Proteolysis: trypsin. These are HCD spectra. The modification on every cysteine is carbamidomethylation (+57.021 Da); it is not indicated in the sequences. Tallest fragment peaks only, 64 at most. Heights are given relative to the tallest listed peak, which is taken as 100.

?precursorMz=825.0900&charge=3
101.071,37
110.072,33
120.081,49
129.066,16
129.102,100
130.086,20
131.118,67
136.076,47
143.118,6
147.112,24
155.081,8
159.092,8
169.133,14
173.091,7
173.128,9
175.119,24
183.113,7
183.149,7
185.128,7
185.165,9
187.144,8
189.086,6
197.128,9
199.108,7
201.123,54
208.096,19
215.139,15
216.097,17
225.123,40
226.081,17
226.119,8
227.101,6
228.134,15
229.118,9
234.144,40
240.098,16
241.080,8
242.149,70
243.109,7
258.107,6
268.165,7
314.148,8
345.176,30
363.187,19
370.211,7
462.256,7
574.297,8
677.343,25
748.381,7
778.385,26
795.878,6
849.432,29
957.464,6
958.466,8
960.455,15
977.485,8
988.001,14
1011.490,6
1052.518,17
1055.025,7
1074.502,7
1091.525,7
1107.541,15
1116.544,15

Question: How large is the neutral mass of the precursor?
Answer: Applying (m/z − 1.00728) × 3 yields 2472.248 Da.

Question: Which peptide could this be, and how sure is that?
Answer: LQQEN(deam)SILRDALNQATSQVESK
Match confidence: fairly confident, 95%

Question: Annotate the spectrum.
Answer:
mz,ion
147.11,y1 +K
234.14,y2 +S
363.19,y3 +E
462.26,y4 +V
677.34,y6 +SQ
778.39,y7 +T
849.43,y8 +A
977.49,y9 +Q
1091.53,y10 +N
988.00,y18^2
1052.52,y19^2 +E
1116.54,y20^2 +Q
242.15,b2 +LQ
370.21,b3 +Q
129.10,y1-H2O
130.09,y1-NH3
345.18,y3-H2O
173.09,y3-H2O^2
960.46,y9-NH3
1074.50,y10-NH3
1107.54,y20-H2O^2
225.12,b2-NH3
101.07,imm Q

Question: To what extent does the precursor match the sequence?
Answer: Error in ppm: +1.0 (calculated m/z 825.0891).

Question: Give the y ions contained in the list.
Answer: y1, y2, y3, y4, y6, y7, y8, y9, y10, y18, y19 and y20.

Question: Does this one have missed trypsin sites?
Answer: 1 found, after R9.